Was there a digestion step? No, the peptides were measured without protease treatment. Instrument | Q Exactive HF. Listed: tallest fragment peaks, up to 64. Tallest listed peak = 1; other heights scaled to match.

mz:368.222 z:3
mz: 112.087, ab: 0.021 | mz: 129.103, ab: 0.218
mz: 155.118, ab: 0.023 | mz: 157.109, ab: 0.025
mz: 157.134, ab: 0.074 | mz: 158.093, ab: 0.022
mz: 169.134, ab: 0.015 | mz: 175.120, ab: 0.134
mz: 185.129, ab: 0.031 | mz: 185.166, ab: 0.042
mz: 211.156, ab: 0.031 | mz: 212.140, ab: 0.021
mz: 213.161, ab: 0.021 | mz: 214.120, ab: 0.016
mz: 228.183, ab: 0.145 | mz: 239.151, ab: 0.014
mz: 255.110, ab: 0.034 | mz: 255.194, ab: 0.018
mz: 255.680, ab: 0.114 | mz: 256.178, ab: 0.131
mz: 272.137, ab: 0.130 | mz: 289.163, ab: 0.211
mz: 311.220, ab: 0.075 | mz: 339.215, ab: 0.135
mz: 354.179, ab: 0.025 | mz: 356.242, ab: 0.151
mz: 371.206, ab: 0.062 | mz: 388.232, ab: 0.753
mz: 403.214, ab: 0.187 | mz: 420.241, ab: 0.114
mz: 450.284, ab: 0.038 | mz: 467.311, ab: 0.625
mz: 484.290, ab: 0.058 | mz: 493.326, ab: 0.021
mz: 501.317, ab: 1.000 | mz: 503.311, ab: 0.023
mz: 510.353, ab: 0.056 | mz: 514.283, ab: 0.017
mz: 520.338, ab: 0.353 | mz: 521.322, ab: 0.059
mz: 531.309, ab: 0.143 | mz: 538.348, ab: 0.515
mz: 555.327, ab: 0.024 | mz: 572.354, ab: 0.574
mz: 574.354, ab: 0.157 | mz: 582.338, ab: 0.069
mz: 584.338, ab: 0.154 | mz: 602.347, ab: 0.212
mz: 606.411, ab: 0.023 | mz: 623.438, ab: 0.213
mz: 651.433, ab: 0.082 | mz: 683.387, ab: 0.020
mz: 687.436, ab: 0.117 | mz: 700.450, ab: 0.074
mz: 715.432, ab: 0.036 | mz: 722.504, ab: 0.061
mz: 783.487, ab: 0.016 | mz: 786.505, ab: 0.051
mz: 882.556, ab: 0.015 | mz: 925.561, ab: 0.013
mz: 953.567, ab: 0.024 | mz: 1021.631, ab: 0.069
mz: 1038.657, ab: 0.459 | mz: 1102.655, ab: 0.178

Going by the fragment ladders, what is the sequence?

Precursor m/z = 368.222, charge = 3+, neutral mass = 1101.644 Da.

From a start of water plus a proton (19.018), the y ions read from the C-terminal end:
y1 175.120: +156.102 = R
y2 289.163: +114.043 = N
y3 388.232: +99.069 = V
y4 501.317: +113.085 = L/I
y5 572.354: +71.037 = A
y6 700.450: +128.096 = K
Intact peptide (MH+) less the final y ion: 402.20 = a stretch that the mass alone does not identify

b ladder as read from the N-terminus, with a proton (1.007) as the base:
b2 256.178: +255.171 = a mass that would fit R + V
b3 403.214: +147.036 = M(+15.99)
b4 531.309: +128.095 = K
b5 602.347: +71.038 = A
b6 715.432: +113.085 = L/I
Subtract the last b ion from the whole peptide (MH+, less water): 369.21 = a stretch that the mass alone does not identify

What the steps support is {255.171}M[Oxidation]KALVNR; they leave the rest open. I and L are not distinguished.

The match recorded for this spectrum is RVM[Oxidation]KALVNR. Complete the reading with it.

- RV: calculated 255.170, observed 255.171
Peptide mass: 1101.644 Da (calculated).

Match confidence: 99%
Identified fragments:
175.120  y1
289.163  y2
388.232  y3
501.317  y4
572.354  y5
700.450  y6
256.178  b2
403.214  b3
531.309  b4
602.347  b5
715.432  b6
157.109  y1-H2O
158.093  y1-NH3
272.137  y2-NH3
371.206  y3-NH3
484.290  y4-NH3
555.327  y5-NH3
783.487  y7-CH4SO
882.556  y8-CH4SO
239.151  b2-NH3
339.215  b3-CH4SO
467.311  b4-CH4SO
514.283  b4-NH3
538.348  b5-CH4SO
584.338  b5-H2O
651.433  b6-CH4SO
228.183  a2
503.311  a4
574.354  a5
687.436  a6
1102.655  p
157.134  int. AL-CO
185.129  int. AL
185.166  int. LV-CO
213.161  int. LV
214.120  int. VN
112.087  imm R-NH3